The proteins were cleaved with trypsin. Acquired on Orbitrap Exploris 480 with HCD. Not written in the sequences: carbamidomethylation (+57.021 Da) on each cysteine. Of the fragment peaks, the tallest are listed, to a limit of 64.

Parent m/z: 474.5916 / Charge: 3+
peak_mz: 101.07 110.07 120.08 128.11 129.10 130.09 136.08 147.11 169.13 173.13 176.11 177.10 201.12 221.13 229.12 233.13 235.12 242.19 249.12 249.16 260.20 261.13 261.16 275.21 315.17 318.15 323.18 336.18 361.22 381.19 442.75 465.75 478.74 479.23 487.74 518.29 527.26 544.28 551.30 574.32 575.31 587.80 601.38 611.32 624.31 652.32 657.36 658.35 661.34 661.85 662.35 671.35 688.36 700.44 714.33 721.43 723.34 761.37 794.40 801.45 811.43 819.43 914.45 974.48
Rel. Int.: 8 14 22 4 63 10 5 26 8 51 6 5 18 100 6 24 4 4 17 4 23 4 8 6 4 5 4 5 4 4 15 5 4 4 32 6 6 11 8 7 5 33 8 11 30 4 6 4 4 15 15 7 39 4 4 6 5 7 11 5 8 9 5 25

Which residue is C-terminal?
Lysine, i.e. K.

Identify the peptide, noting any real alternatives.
{"VTADLKGADFEKK": "99%"}

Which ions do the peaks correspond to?
129.10 y1-H2O | 173.13 a2 | 147.11 y1 | 120.08 immonium F | 201.12 b2 | 661.85 y12++ | 611.32 y11++ | 794.40 y7 | 130.09 y1-NH3 | 275.21 y2 | 518.29 y9++
Likely interfering peptide: TFSIGGVHPHENK/3 at m/z 474.91, with 249.12 b2 | 261.16 y2 | 527.26 y4 | 624.31 y5 | 662.35 b7 | 974.48 y9